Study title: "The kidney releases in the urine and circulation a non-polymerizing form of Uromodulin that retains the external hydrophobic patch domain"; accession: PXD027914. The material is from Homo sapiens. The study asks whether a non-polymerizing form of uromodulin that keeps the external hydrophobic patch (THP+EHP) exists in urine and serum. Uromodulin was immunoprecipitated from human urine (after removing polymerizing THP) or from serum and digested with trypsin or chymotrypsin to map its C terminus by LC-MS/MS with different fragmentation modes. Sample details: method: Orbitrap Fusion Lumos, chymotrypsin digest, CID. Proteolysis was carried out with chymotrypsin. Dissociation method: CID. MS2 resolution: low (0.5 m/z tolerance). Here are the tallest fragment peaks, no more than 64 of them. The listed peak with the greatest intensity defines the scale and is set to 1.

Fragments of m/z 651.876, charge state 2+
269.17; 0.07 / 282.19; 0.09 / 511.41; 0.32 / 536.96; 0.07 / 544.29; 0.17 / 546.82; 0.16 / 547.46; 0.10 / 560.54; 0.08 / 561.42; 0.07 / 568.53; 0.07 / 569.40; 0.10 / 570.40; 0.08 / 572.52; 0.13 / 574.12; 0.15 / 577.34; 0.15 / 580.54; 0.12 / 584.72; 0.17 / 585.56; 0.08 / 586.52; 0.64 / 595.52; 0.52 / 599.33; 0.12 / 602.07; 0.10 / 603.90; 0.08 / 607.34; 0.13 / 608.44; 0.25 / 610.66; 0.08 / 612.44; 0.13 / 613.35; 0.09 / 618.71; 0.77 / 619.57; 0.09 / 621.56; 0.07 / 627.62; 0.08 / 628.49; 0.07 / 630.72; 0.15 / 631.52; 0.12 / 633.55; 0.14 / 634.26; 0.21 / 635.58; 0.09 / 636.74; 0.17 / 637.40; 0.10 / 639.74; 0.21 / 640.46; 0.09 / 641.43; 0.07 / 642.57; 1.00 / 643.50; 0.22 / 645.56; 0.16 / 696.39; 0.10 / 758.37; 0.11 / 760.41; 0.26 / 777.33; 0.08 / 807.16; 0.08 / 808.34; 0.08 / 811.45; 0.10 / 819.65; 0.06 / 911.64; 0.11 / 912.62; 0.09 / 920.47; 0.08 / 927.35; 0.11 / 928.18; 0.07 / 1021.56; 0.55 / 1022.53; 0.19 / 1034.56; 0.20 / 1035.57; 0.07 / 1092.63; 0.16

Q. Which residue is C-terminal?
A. Leucine or isoleucine (L/I)

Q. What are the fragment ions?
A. 269.17 (y2 +HL) | 696.39 (y6) | 811.45 (y7 +D) | 1021.56 (y9 +PL) | 511.41 (y9(2+)) | 1092.63 (y10 +A) | 546.82 (y10(2+)) | 282.19 (b3 +LPA) | 607.34 (b6 +PLD) | 1034.56 (b10) | 577.34 (y5-18) | 586.52 (b11(2+) or y11-18(2+)) | 595.52 (y11(2+) or y5) | 642.57 (prec-18(2+)) | 1022.53 (y9 isotope) | 1035.57 (b10 isotope)

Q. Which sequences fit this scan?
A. LPAPLDTINVHL
Assignment confidence: 99%

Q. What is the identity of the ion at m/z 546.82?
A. The peak at m/z 546.82 is assigned to y10(2+), which represents the last 10 residues (APLDTINVHL), charge 2+.

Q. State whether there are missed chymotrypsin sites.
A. 1 missed, following L5.

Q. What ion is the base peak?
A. At m/z 642.57: prec-18(2+), corresponding to the whole peptide after loss of water.